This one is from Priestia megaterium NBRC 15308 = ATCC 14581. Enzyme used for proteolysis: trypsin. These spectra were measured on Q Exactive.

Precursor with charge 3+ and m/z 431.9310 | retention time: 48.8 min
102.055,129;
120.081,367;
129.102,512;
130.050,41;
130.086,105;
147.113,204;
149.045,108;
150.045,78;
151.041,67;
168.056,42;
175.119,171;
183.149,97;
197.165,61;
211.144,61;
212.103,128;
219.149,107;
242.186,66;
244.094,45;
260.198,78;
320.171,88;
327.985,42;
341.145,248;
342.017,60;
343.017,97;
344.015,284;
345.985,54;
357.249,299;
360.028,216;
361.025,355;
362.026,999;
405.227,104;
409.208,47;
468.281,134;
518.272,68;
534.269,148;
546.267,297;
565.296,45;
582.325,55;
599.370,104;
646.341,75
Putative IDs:
#1 KIPNELIEPLK (confidence 0.99)
PTMs: none
Molecular formula: C60H104N14O17
Mass error: +0.6 ppm
Bonds covered: 6 of 10
Source protein: D-isomer specific 2-hydroxyacid dehydrogenase, NAD binding domain protein (BG04_1966, A0A0B6AJ63)
Neutral mass: 1292.771 Da
Peak labels:
102.055,129 imm. E;
120.081,367 n/a;
129.102,512 y1-H2O;
130.050,41 n/a;
130.086,105 y1-NH3;
147.113,204 y1;
149.045,108 n/a;
150.045,78 n/a;
151.041,67 n/a;
168.056,42 n/a;
175.119,171 n/a;
183.149,97 n/a;
197.165,61 n/a;
211.144,61 n/a;
212.103,128 n/a;
219.149,107 n/a;
242.186,66 b2;
244.094,45 n/a;
260.198,78 y2;
320.171,88 n/a;
327.985,42 n/a;
341.145,248 n/a;
342.017,60 n/a;
343.017,97 n/a;
344.015,284 n/a;
345.985,54 n/a;
357.249,299 y3;
360.028,216 n/a;
361.025,355 n/a;
362.026,999 n/a;
405.227,104 n/a;
409.208,47 n/a;
468.281,134 y4-H2O;
518.272,68 n/a;
534.269,148 n/a;
546.267,297 n/a;
565.296,45 b5-NH3;
582.325,55 b5;
599.370,104 y5;
646.341,75 n/a